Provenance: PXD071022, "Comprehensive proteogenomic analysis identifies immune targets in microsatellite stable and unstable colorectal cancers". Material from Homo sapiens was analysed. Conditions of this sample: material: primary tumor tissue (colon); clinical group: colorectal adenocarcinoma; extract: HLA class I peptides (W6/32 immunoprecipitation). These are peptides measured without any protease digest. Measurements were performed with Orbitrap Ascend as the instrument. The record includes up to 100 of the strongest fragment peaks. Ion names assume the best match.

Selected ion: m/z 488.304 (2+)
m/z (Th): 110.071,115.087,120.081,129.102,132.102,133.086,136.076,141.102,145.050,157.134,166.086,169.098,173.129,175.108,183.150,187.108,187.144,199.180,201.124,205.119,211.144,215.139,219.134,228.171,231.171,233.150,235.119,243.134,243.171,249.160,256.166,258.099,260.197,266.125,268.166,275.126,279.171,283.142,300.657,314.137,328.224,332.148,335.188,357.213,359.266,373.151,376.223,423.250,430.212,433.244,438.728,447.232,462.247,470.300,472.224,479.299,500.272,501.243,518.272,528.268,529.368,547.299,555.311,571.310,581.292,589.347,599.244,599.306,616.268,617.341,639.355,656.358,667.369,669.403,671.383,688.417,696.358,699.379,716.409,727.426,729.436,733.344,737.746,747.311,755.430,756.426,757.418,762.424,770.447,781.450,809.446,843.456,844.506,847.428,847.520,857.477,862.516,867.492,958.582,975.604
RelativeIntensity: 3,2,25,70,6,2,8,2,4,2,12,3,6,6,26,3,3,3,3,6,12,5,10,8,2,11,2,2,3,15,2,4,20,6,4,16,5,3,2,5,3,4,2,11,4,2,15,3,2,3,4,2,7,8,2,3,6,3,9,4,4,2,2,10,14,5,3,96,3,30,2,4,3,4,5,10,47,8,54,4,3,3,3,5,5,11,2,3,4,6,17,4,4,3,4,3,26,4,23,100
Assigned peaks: 132.102 (y1+); 260.197 (y2+); 359.266 (y3+); 529.368 (y5+); 447.232 (b4+); 518.272 (b5+); 617.341 (b6+); 716.409 (b7+); 844.506 (b8+); 243.171 (y2-NH3+); 169.098 (b2-NH3+); 283.142 (b3-NH3+); 430.212 (b4-NH3+); 501.243 (b5-NH3+); 300.657 (b6-NH3++); 699.379 (b7-NH3+); 589.347 (a6+); 688.417 (a7+); 479.299 (prec-H2O++); 975.604 (prec+); 120.081 (imm F)
Candidate peptides:
- KGNFAVVKL | very strong
Modified residues: none | Explained intensity: 31% | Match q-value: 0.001 | Measured neutral mass: 974.593 Da | Residues whose order the peaks leave open: K1-F4